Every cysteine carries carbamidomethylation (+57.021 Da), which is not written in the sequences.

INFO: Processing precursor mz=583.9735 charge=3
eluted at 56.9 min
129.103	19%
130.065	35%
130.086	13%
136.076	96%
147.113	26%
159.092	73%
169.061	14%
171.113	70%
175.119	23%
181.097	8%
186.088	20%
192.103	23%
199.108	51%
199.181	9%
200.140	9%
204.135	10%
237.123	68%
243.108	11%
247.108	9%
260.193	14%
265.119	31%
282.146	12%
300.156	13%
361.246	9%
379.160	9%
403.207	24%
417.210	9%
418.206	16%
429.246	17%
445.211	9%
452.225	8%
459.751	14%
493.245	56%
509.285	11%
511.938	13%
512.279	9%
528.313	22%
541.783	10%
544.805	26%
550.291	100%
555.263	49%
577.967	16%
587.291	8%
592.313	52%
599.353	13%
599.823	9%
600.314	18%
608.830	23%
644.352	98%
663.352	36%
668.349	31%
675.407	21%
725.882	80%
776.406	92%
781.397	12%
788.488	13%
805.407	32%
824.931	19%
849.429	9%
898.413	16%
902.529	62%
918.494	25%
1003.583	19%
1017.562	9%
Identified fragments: y1 175.119 | y3 418.206 | y4 555.263 | y5 668.349 | y6 805.407 | y6^2 403.207 | y7 918.494 | y7^2 459.751 | y8 1017.562 | y8^2 509.285 | y9^2 544.805 | y10^2 608.830 | y11^2 644.352 | y12^2 725.882 | y13^2 776.406 | y14^2 824.931 | y14^3 550.291 | b2 199.108 | b3 300.156 | b10^2 541.783 | y10-H2O^2 599.823 | y10-NH3^2 600.314 | b2-H2O 181.097 | b3-H2O 282.146 | b4-H2O 445.211 | a2 171.113 | prec-H2O^3 577.967 | internal TY-CO 237.123 | internal TY-H2O 247.108 | internal TY 265.119 | immonium Y 136.076
Candidate sequences:
1. TPTYAQAVLHIHNER - 99%
Mods: none | Molecular formula: C77H120N24O23 | Precursor mass error: +1.6 ppm | Share of listed intensity explained: 61% | Source protein: Glucose-6-phosphate 1-dehydrogenase (WBGene00284159, A0A2A6CKS0) | Neutral mass: 1748.899 Da | Residues the ladder does not order: N13-E14
Further peaks fit a co-eluting peptide: GQNQEQVNWAVGAM[Oxidation]AK, charge 3, m/z 582.94; its peaks: y1 147.113 | b2 186.088 | y5 493.245 | y6 592.313 | y7 663.352 | y8 849.429

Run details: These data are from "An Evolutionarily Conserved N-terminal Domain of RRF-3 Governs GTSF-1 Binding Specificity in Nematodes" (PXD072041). Species in the dataset: Caenorhabditis briggsae and Pristionchus pacificus. Recorded for this sample: material: whole animals (gravid adults); genotype: wild type; treatment: IgG control (rabbit IgG); time: adult; extract: immunoprecipitation. Proteolytic enzyme: trypsin. Fragmentation by HCD; spectra measured on Q Exactive Plus.